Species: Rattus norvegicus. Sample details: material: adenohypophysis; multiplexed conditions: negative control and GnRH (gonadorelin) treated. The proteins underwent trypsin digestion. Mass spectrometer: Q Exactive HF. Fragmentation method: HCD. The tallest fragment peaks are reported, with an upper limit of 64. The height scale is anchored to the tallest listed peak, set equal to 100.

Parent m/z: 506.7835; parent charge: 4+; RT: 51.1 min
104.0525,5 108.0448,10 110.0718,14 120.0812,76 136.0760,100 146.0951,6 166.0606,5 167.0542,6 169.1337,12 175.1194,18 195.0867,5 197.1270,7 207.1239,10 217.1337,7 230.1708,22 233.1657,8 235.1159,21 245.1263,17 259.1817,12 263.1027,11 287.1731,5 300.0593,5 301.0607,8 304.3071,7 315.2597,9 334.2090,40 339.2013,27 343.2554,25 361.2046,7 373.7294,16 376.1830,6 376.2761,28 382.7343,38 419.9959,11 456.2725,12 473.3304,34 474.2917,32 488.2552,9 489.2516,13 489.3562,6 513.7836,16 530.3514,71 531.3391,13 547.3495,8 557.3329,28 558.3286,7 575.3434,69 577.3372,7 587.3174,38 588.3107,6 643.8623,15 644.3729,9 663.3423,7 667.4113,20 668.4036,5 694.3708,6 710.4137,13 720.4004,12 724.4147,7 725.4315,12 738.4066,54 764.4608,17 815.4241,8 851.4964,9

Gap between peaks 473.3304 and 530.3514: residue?
Difference 57.0210, in line with glycine (G) (residue mass 57.0215).

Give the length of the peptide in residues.
The peptide has 13 residues.

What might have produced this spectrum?
(+229.16)-IMTYLFDFPHGPK(+229.16) [0.99]

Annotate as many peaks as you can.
[(136.0760, "imm(Y)"), (120.0812, "imm(F)"), (530.3514, "y_3"), (575.3434, "b_3"), (738.4066, "b_4"), (334.2090, "y_4^2"), (587.3174, "y_8^2"), (382.7343, "y_5^2"), (473.3304, "y_2"), (474.2917, "b_2"), (376.2761, "y_1"), (557.3329, "b_3-H2O"), (343.2554, "b_1"), (230.1708, "cleaved tag"), (667.4113, "y_4"), (764.4608, "y_5"), (513.7836, "y_7^2"), (643.8623, "y_9^2"), (110.0718, "imm(H)"), (710.4137, "a_4"), (720.4004, "b_4-H2O"), (456.2725, "y_6^2"), (263.1027, "int(FD)"), (315.2597, "a_1"), (851.4964, "b_5"), (547.3495, "a_3"), (195.0867, "int(HG)"), (104.0525, "imm(M)")]

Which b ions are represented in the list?
b1, b2, b3, b4 and b5.

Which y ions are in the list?
y1, y2, y3, y4, y5, y6, y7, y8 and y9.